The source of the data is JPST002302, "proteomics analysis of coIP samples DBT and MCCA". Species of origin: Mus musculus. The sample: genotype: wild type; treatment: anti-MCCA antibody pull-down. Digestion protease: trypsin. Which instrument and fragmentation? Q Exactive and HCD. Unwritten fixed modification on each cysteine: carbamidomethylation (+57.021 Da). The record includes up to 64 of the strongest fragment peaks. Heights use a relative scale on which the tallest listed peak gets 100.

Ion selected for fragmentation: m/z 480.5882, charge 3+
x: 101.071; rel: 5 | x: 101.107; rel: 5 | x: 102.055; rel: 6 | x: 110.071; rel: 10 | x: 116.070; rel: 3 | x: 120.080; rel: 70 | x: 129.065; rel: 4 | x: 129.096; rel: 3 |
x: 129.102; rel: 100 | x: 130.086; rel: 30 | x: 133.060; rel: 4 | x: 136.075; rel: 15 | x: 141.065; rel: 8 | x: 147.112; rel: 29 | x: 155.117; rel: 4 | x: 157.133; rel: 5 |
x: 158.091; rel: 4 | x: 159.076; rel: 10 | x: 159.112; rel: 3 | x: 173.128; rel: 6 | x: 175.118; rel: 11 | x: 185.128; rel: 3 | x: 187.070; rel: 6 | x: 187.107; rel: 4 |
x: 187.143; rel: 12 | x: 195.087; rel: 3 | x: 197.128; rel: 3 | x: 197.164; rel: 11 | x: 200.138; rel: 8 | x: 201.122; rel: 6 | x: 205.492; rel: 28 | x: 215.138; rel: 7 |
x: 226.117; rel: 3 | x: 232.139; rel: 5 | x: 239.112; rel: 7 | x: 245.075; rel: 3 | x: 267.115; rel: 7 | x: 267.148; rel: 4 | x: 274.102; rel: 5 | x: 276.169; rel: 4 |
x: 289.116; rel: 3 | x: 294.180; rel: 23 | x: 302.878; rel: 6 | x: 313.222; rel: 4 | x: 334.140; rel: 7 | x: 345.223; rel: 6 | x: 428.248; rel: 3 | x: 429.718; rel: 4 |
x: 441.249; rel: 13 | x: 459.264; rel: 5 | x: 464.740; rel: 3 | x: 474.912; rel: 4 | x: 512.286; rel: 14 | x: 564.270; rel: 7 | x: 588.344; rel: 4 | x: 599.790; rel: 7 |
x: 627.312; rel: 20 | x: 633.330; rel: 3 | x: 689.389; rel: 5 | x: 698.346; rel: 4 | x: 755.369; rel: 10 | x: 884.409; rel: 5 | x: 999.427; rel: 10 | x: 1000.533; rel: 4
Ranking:
- KIAKDEGAN(deam)AFFK [99%]
Mods: deamidation on N9
Molecular formula: C66H102N16O20
Intensity explained: 66%
Backbone bonds with an ion: 11 of 12
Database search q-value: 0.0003
Protein: ADP/ATP translocase 1 (Slc25a4, P48962)
Measured neutral mass: 1438.743 Da
Order not shown by the fragments: K1-I2
Peak identities:
x: 101.071; rel: 5; ion: internal GA-28 | x: 101.107; rel: 5; ion: a1 | x: 102.055; rel: 6; ion: imm. E | x: 110.071; rel: 10; ion: ? | x: 116.070; rel: 3; ion: ? | x: 120.080; rel: 70; ion: imm. F | x: 129.065; rel: 4; ion: internal GA | x: 129.096; rel: 3; ion: ? |
x: 129.102; rel: 100; ion: y1-18 | x: 130.086; rel: 30; ion: y1-17 | x: 133.060; rel: 4; ion: ? | x: 136.075; rel: 15; ion: ? | x: 141.065; rel: 8; ion: ? | x: 147.112; rel: 29; ion: y1 | x: 155.117; rel: 4; ion: ? | x: 157.133; rel: 5; ion: internal IA-28 |
x: 158.091; rel: 4; ion: ? | x: 159.076; rel: 10; ion: internal EG-28 | x: 159.112; rel: 3; ion: ? | x: 173.128; rel: 6; ion: ? | x: 175.118; rel: 11; ion: ? | x: 185.128; rel: 3; ion: internal IA | x: 187.070; rel: 6; ion: internal EG | x: 187.107; rel: 4; ion: ? |
x: 187.143; rel: 12; ion: ? | x: 195.087; rel: 3; ion: ? | x: 197.128; rel: 3; ion: ? | x: 197.164; rel: 11; ion: ? | x: 200.138; rel: 8; ion: internal AK | x: 201.122; rel: 6; ion: ? | x: 205.492; rel: 28; ion: ? | x: 215.138; rel: 7; ion: ? |
x: 226.117; rel: 3; ion: ? | x: 232.139; rel: 5; ion: ? | x: 239.112; rel: 7; ion: ? | x: 245.075; rel: 3; ion: internal DE | x: 267.115; rel: 7; ion: ? | x: 267.148; rel: 4; ion: ? | x: 274.102; rel: 5; ion: ? | x: 276.169; rel: 4; ion: y2-18 |
x: 289.116; rel: 3; ion: ? | x: 294.180; rel: 23; ion: y2 | x: 302.878; rel: 6; ion: ? | x: 313.222; rel: 4; ion: b3 | x: 334.140; rel: 7; ion: internal N(deam)AF | x: 345.223; rel: 6; ion: ? | x: 428.248; rel: 3; ion: internal IAKD | x: 429.718; rel: 4; ion: ? |
x: 441.249; rel: 13; ion: y3 | x: 459.264; rel: 5; ion: ? | x: 464.740; rel: 3; ion: b9(2+) | x: 474.912; rel: 4; ion: precursor-17(3+) | x: 512.286; rel: 14; ion: y4 | x: 564.270; rel: 7; ion: y10(2+) | x: 588.344; rel: 4; ion: ? | x: 599.790; rel: 7; ion: y11(2+) |
x: 627.312; rel: 20; ion: y5 | x: 633.330; rel: 3; ion: ? | x: 689.389; rel: 5; ion: ? | x: 698.346; rel: 4; ion: y6 | x: 755.369; rel: 10; ion: y7 | x: 884.409; rel: 5; ion: y8 | x: 999.427; rel: 10; ion: y9 | x: 1000.533; rel: 4; ion: ?